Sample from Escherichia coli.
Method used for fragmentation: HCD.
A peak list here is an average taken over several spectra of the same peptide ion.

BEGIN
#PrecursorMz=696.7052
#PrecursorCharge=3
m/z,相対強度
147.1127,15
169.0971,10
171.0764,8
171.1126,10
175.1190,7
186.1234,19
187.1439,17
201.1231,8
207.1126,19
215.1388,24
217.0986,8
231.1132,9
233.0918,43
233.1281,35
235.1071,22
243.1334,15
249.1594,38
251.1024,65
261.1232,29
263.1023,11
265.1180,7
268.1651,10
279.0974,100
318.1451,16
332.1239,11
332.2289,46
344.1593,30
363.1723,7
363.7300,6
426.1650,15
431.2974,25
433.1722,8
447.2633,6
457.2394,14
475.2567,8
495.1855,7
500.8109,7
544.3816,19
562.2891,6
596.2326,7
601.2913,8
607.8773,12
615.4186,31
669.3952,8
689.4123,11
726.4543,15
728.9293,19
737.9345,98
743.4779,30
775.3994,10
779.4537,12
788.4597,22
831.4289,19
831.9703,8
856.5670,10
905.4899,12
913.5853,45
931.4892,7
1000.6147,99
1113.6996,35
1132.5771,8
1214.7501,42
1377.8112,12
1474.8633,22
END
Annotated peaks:
332.2289	y3 +KKG
431.2974	y4 +V
544.3816	y5 +L
615.4186	y6 +A
743.4779	y7 +Q
856.5670	y8 +I
913.5853	y9 +G
1000.6147	y10 +S
500.8109	y10^2
1113.6996	y11 +I
1214.7501	y12 +T
607.8773	y12^2
1377.8112	y13 +Y
689.4123	y13^2
1474.8633	y14 +P
737.9345	y14^2
788.4597	y15^2 +T
831.9703	y16^2 +S
279.0974	b2 +YD
426.1650	b3 +F
186.1234	y2-H2O
726.4543	y7-NH3
363.7300	y7-NH3^2
728.9293	y14-H2O^2
779.4537	y15-H2O^2
495.1855	b4-H2O
596.2326	b5-H2O
251.1024	a2
171.1126	int. GI
187.1439	int. TI-CO
201.1231	int. IS
207.1126	int. FS-CO
215.1388	int. TI
217.0986	int. FS-H2O
233.1281	int. PY-CO
235.1071	int. FS
261.1232	int. PY
263.1023	int. DF
265.1180	int. YT
475.2567	int. PYTI
562.2891	int. PYTIS
Assignment: YDFSTPYTISGIQALVKKG
ID confidence: almost certain, 99%
PTMs: none
Monoisotopic mass: 2087.0939 Da
Share of listed intensity explained: 77%
Cleavages seen: 15 of 18
Organism: Escherichia coli
Residues the ladder does not order: Y1-D2, K17-G19